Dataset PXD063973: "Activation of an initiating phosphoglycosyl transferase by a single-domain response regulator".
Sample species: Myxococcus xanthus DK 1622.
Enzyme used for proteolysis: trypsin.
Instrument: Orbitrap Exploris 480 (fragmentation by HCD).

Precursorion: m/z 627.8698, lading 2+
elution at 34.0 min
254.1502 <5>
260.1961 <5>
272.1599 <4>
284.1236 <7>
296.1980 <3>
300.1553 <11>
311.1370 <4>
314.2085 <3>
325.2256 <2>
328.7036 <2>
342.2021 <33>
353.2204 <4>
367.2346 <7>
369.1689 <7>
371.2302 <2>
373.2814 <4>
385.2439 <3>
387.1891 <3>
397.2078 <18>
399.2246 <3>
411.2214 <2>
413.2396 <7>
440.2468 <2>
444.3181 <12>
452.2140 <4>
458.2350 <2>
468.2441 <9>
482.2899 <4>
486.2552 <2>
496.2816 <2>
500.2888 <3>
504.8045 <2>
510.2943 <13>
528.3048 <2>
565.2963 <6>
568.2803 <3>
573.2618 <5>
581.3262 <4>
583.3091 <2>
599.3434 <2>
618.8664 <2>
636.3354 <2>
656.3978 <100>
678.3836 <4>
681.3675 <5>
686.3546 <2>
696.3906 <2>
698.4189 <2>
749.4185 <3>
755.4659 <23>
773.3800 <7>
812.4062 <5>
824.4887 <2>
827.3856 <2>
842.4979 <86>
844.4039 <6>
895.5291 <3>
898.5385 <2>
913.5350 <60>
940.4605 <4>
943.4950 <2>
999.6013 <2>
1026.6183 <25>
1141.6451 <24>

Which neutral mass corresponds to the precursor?
Taking the proton mass 1.00728 off the m/z and then multiplying by 2 gives 1253.725 Da.

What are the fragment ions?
[(656.3978, "y6"), (842.4979, "y8"), (913.5350, "y9"), (342.2021, "b3"), (1026.6183, "y10"), (1141.6451, "y11"), (755.4659, "y7"), (397.2078, "int PDAL"), (510.2943, "int PDALL"), (444.3181, "y4"), (300.1553, "int DLA"), (284.1236, "int PDA"), (413.2396, "b4"), (254.1502, "int LAS-H2O"), (260.1961, "y2"), (272.1599, "int LAS"), (373.2814, "y3"), (581.3262, "b6-H2O"), (678.3836, "b7-H2O"), (387.1891, "int DLAS"), (895.5291, "y9-H2O"), (385.2439, "a4"), (314.2085, "a3"), (696.3906, "b7"), (824.4887, "y8-H2O"), (328.7036, "y6 2+"), (504.8045, "y10-H2O 2+"), (618.8664, "p-H2O 2+"), (371.2302, "int LASV"), (599.3434, "b6")]

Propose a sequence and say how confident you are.
* IDLASVPDALLK 0.99
Another precursor seems to contribute: IPPEMLMQVASIDDPAR (3+), giving y4 458.2350, b5 568.2803, y5 573.2618, b6 681.3675, y7 773.3800, b7 812.4062, b8 940.4605